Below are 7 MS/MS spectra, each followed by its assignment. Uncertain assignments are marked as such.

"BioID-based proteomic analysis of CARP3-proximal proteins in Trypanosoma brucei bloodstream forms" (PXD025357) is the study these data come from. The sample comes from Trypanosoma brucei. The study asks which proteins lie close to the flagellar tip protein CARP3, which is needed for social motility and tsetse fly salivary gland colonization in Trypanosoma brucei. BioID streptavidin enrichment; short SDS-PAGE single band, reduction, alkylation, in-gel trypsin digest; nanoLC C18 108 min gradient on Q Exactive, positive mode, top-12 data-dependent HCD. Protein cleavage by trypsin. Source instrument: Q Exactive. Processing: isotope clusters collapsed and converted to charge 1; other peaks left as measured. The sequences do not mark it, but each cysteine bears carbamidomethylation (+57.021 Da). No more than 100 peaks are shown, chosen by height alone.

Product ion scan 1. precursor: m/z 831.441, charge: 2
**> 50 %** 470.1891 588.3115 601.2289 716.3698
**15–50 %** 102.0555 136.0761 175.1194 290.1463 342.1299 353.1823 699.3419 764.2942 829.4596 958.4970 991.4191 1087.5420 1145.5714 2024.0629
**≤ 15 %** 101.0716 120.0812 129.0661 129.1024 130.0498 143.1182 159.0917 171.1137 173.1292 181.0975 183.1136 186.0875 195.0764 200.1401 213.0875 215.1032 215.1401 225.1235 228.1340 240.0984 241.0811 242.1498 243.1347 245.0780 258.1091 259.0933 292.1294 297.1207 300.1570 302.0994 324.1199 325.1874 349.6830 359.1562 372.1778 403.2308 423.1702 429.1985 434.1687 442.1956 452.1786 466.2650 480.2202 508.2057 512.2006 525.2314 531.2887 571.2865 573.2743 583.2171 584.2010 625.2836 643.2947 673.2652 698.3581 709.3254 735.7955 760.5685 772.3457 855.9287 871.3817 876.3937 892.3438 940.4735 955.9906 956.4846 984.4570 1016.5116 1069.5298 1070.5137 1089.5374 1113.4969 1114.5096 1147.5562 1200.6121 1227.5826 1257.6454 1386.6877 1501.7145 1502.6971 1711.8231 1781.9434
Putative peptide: no reliable match

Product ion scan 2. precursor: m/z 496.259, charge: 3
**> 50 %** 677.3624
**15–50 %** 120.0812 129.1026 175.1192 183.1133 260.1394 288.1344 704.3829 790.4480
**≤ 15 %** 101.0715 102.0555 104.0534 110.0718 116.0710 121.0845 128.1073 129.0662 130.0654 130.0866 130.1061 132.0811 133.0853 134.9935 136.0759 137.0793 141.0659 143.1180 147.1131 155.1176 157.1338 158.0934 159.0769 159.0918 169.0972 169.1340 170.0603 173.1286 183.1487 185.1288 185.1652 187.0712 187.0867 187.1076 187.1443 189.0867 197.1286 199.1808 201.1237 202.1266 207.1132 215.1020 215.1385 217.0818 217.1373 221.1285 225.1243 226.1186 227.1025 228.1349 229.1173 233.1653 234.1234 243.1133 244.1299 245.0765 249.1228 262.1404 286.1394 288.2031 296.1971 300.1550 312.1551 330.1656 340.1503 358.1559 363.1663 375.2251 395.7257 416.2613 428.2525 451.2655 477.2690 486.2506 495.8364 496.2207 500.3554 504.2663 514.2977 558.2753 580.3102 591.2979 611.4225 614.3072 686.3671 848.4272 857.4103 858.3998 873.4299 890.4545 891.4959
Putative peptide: none found

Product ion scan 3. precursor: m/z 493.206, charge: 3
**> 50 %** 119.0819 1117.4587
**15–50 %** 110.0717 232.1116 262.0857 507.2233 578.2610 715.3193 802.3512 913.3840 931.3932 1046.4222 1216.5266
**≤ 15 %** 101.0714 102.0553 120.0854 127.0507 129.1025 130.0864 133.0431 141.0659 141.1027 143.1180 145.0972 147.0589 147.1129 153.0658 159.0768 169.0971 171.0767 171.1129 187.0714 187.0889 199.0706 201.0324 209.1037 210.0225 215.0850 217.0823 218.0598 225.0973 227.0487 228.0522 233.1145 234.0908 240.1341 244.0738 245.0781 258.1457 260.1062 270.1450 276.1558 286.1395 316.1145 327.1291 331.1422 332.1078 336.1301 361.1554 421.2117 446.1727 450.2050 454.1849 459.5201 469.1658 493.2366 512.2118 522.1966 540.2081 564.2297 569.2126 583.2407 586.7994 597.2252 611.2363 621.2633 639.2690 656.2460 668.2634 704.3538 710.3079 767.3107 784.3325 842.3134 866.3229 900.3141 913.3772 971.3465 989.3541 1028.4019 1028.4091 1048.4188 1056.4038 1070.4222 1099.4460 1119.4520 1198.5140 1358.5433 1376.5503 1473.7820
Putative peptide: no reliable match

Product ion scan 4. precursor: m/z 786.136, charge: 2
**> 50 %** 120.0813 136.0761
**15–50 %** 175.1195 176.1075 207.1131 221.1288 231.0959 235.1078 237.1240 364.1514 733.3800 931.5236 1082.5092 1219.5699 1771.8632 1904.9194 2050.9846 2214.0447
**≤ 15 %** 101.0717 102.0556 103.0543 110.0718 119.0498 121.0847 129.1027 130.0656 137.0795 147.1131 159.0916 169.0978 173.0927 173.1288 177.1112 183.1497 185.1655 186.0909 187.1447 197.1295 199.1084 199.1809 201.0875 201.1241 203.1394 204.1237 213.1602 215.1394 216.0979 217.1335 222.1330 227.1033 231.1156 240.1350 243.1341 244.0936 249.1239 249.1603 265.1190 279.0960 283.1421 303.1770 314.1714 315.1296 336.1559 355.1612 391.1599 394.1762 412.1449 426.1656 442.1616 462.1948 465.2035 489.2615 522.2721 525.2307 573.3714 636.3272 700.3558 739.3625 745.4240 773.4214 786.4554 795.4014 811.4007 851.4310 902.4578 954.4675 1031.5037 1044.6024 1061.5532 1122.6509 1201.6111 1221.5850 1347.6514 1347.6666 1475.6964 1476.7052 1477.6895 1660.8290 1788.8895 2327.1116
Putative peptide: no reliable match

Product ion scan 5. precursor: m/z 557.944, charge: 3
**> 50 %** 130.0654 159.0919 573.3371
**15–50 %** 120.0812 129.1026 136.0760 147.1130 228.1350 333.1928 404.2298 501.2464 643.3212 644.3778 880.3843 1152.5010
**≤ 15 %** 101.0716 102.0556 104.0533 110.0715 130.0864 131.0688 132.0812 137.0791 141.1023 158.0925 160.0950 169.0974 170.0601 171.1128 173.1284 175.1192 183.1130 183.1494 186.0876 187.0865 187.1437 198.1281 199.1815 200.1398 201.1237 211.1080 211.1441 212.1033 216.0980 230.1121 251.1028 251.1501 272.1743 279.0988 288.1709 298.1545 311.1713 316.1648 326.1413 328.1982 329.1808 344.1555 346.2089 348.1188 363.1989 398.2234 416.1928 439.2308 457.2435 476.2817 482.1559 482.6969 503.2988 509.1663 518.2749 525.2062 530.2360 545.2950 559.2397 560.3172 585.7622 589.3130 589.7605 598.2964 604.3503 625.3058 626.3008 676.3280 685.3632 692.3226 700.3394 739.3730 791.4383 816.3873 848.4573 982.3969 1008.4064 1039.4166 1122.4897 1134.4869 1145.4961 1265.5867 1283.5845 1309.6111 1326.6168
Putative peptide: not identified

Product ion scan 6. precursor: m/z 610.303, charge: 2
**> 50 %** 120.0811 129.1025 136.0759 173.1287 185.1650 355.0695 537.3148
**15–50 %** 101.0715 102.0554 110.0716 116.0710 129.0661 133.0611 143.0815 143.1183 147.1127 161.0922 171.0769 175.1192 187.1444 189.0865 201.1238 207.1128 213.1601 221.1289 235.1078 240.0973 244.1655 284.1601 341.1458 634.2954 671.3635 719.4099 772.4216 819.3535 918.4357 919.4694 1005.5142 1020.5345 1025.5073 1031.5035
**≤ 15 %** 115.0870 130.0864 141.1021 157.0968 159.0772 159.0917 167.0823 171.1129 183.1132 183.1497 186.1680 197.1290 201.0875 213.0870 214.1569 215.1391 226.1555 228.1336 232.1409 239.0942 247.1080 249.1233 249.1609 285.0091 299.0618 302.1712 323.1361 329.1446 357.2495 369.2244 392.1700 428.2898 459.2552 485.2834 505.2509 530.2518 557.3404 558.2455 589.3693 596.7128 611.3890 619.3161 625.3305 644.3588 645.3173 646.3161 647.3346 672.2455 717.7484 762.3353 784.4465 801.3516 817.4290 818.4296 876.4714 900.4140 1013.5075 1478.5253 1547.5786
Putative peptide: not identified

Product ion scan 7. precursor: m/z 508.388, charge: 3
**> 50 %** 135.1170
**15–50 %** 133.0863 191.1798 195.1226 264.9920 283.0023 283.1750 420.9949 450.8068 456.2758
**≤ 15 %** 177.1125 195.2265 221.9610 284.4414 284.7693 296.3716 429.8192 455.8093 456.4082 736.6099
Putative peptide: none found